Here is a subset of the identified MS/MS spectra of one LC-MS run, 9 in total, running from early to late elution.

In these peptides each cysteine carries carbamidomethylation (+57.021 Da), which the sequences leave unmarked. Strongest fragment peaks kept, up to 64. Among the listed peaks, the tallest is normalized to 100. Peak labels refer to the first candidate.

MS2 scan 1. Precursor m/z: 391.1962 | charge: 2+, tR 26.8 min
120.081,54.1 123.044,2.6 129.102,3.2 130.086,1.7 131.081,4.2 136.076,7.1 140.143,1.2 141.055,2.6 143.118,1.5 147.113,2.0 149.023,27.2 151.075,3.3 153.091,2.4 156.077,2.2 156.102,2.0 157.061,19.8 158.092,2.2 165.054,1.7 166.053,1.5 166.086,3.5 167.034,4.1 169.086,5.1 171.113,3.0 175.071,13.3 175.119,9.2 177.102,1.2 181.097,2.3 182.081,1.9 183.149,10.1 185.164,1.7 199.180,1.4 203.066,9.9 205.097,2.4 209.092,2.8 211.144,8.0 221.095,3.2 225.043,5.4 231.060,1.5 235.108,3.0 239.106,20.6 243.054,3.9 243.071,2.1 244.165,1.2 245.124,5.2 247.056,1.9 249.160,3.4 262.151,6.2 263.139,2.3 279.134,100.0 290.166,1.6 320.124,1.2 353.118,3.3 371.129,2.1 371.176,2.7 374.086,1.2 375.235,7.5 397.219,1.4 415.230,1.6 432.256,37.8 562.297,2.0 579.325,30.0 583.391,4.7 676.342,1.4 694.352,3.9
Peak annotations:
F immonium: 120.08
y4: 432.26
y5: 579.33
a2: 175.07
b2: 203.07
y1: 175.12
y3: 375.24
y2: 262.15
y2-17: 245.12
y6: 694.35
y1-17: 158.09
y5-17: 562.30
y4-17: 415.23
y5^2+: 290.17
y6-18: 676.34
int. DFG: 320.12
Candidate: SDFGLSR
Assignment confidence: very high, 99%
Mods: none

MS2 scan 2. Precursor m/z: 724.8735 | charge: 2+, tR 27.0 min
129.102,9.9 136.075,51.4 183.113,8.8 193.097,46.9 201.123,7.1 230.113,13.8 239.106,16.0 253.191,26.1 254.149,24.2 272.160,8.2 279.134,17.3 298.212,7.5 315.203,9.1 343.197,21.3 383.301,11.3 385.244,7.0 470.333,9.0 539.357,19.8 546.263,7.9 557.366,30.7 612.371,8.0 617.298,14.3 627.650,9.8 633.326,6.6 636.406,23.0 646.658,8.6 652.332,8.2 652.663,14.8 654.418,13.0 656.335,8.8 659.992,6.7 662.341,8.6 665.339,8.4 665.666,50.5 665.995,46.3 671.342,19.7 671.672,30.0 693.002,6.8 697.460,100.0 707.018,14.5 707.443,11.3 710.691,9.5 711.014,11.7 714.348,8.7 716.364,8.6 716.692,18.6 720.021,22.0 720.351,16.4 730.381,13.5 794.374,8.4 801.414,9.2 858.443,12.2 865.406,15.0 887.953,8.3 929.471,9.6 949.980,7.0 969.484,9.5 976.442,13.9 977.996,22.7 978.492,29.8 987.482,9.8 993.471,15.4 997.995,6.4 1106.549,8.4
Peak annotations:
b3-18: 254.15
b4: 343.20
y9: 993.47
y8: 865.41
y9-17: 976.44
y1-18: 129.10
y9-64: 929.47
y8-64: 801.41
a4: 315.20
b2-18: 183.11
precursor-17^2+: 716.36
y7: 794.37
y10: 1106.55
b3: 272.16
b2: 201.12
Candidate: ISAAIQANGEM[+15.9949]VTK
Assignment confidence: high, 90%
Mods: oxidation on M11 | Source protein: Exportin-1 (XPO1, O14980) | Taxon: Homo sapiens

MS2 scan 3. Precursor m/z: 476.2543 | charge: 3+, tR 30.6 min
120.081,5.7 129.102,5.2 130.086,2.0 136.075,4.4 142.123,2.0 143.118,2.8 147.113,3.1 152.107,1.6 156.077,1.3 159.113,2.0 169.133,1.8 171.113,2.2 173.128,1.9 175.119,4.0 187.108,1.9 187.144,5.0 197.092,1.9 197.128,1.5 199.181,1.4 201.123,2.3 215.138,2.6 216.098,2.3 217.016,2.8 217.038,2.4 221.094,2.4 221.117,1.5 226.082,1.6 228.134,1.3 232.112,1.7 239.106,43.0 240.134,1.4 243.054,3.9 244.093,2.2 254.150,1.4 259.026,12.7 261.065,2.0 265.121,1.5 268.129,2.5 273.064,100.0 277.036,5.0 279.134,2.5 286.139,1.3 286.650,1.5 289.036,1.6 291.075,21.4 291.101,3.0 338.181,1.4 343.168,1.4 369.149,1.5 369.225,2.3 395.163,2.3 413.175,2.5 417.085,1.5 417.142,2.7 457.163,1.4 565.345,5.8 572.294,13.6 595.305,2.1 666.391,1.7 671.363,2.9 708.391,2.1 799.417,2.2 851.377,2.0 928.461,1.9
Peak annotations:
y4: 572.29
a2: 187.14
Y immonium: 136.08
y1: 175.12
y5: 671.36
b2: 215.14
y6: 799.42
y7: 928.46
b2-18: 197.13
y4^2+: 286.65
b3-18: 254.15
y2: 338.18
Candidate: LTGLNEQVPHYR
Assignment confidence: high, 90%
Mods: none | Source protein: Casein kinase II subunit beta (CSNK2B, P67870) | Taxon: Homo sapiens

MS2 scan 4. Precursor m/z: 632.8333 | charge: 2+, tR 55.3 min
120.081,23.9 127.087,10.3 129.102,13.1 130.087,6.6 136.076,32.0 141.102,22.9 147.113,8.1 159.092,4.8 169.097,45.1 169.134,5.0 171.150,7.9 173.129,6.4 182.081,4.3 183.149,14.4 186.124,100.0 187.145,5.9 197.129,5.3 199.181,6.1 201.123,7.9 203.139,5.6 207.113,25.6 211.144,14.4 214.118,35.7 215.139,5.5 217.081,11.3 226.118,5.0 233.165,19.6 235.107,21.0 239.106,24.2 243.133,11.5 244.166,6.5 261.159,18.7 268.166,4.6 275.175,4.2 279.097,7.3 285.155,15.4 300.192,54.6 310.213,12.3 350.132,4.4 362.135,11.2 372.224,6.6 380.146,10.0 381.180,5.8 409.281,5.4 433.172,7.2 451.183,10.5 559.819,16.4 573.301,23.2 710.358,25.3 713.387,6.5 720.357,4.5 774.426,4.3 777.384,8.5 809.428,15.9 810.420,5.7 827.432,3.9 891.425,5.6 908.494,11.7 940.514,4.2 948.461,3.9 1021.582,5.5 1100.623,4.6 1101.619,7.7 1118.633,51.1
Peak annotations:
F immonium: 120.08
a2: 233.17
b2: 261.16
y1-18: 129.10
y7: 777.38
y1: 147.11
y1-17: 130.09
y7-64: 713.39
y3: 381.18
y8: 891.43
y6: 720.36
y9-64: 940.51
Candidate: FLINGPEIM[+15.9949]SK
Assignment confidence: high, 90%
Mods: oxidation on M9 | Source protein: Transitional endoplasmic reticulum ATPase (VCP, P55072) | Taxon: Homo sapiens

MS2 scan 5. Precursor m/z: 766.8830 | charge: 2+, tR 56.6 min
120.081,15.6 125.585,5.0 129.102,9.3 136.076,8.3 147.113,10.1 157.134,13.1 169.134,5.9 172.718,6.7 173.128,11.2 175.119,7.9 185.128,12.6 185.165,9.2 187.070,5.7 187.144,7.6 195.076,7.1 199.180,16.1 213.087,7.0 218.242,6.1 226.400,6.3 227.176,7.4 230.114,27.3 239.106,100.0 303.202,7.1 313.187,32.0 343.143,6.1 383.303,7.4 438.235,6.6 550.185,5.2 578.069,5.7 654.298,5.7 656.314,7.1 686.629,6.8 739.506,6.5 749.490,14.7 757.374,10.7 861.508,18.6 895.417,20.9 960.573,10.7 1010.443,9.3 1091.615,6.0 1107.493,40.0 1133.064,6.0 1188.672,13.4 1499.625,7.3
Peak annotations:
y11: 1107.49
b3: 313.19
y9: 895.42
F immonium: 120.08
a2: 157.13
b2: 185.13
y1: 147.11
y1-18: 129.10
y10: 1010.44
y4: 438.24
Candidate: ALQIPDGPTSDSGFK
Assignment confidence: very high, 99%
Mods: none | Source protein: Importin-9 (IPO9, Q96P70) | Taxon: Homo sapiens

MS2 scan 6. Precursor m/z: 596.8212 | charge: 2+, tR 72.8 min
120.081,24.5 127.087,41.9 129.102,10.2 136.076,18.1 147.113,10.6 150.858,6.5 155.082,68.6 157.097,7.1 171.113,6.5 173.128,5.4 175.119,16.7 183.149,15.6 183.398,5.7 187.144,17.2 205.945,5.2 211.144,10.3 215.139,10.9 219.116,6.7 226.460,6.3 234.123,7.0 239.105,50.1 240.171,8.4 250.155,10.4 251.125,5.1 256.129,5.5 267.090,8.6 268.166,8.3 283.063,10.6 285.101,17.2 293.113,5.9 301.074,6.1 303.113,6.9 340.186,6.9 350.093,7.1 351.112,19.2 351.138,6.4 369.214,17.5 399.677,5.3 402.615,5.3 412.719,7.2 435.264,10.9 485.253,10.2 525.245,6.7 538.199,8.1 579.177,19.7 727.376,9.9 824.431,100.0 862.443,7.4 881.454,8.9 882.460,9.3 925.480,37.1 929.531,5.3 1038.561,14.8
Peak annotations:
y6: 824.43
b2: 155.08
a2: 127.09
y7: 925.48
F immonium: 120.08
Y immonium: 136.08
b4: 369.21
int. IT-28: 187.14
y1: 175.12
int. PI-28: 183.15
y8: 1038.56
int. IT: 215.14
b3-18: 250.16
int. PI: 211.14
y3: 485.25
y5: 727.38
a3: 240.17
b3: 268.17
y6^2+: 412.72
int. PLE: 340.19
Candidate: GPITPLEFYR
Assignment confidence: very high, 99%
Mods: none | Source protein: Bleomycin hydrolase (BLMH, Q13867) | Taxon: Homo sapiens

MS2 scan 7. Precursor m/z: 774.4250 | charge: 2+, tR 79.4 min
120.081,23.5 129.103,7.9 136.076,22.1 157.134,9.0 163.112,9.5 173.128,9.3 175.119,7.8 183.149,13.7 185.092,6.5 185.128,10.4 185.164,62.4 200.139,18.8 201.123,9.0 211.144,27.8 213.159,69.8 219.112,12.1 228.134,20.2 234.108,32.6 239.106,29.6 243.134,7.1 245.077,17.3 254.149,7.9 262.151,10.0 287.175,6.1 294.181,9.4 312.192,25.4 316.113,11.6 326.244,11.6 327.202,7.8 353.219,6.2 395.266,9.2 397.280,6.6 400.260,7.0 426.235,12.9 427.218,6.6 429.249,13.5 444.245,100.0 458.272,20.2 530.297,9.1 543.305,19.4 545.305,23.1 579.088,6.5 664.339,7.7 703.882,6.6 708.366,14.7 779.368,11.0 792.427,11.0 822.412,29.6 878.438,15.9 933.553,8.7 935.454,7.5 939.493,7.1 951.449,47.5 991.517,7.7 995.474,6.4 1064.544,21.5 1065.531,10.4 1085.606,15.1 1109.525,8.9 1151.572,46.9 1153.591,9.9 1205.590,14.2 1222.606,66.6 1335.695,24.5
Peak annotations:
b2: 213.16
y11: 1222.61
a2: 185.16
y8: 951.45
y10: 1151.57
y7: 822.41
y12: 1335.70
y5: 545.31
Y immonium: 136.08
y9: 1064.54
y4: 458.27
y6: 708.37
y11-17: 1205.59
b3: 326.24
int. IA: 185.13
y2: 262.15
int. SL-28: 173.13
int. IA-28: 157.13
int. SL: 201.12
y1: 175.12
int. LE: 243.13
b4: 397.28
int. SP: 185.09
Candidate: LVIASLENYSPVSR
Assignment confidence: very high, 99%
Mods: none | Source protein: Cytochrome b-c1 complex subunit 2, mitochondrial (UQCRC2, P22695) | Taxon: Homo sapiens

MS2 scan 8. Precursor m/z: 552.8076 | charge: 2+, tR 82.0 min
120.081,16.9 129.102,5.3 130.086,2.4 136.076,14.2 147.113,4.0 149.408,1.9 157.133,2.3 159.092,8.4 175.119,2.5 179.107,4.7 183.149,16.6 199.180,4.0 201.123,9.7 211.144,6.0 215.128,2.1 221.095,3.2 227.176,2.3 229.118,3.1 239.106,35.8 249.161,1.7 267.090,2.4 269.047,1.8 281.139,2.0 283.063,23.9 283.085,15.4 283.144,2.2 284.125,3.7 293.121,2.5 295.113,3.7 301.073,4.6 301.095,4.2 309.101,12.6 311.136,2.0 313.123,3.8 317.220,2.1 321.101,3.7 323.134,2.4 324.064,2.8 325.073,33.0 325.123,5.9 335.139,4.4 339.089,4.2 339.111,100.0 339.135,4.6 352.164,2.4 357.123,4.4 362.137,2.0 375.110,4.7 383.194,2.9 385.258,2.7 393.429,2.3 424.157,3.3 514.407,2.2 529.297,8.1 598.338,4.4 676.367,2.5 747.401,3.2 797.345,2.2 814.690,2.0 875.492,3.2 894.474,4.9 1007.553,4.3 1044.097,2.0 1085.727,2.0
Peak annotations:
F immonium: 120.08
a2: 183.15
y5: 529.30
b2: 211.14
y1-18: 129.10
y8: 894.47
y9: 1007.55
y1: 147.11
y7: 747.40
y6: 676.37
y1-17: 130.09
y3: 317.22
Candidate: PLFAFPDAVK
Assignment confidence: high, 95%
Mods: none | Source protein: Mitogen-activated protein kinase kinase kinase 6 (MAP3K6, O95382) | Taxon: Homo sapiens

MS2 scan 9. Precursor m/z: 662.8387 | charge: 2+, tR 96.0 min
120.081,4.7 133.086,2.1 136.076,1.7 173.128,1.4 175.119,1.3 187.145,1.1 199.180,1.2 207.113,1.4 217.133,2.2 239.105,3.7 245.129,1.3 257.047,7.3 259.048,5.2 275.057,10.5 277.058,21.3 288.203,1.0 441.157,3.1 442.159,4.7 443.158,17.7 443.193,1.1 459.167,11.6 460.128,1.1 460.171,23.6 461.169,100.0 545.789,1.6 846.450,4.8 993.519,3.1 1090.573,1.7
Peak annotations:
y7: 846.45
F immonium: 120.08
y8: 993.52
y9: 1090.57
y9^2+: 545.79
a2: 207.11
y1: 175.12
y2: 288.20
Candidate: FSPFGQIMEIR
Assignment confidence: high, 90%
Mods: none

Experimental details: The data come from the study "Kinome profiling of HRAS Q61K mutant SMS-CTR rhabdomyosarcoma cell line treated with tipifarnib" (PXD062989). The sample material stems from Homo sapiens. Study of adaptive kinome responses to the farnesyltransferase inhibitor tipifarnib in an HRAS Q61K mutant fusion-negative rhabdomyosarcoma cell line. Cells were exposed to 100 nM tipifarnib for 24 or 48 hours, and active kinases were captured by multiplexed kinase inhibitor beads for LC-MS profiling. The sample: strain: SMS-CTR; material: rhabdomyosarcoma cell line; genotype: HRAS Q61K mutant; extract: multiplexed kinase inhibitor bead enrichment. Protein cleavage by trypsin. Mass spectrometer: Q Exactive HF. Fragmentation method: HCD.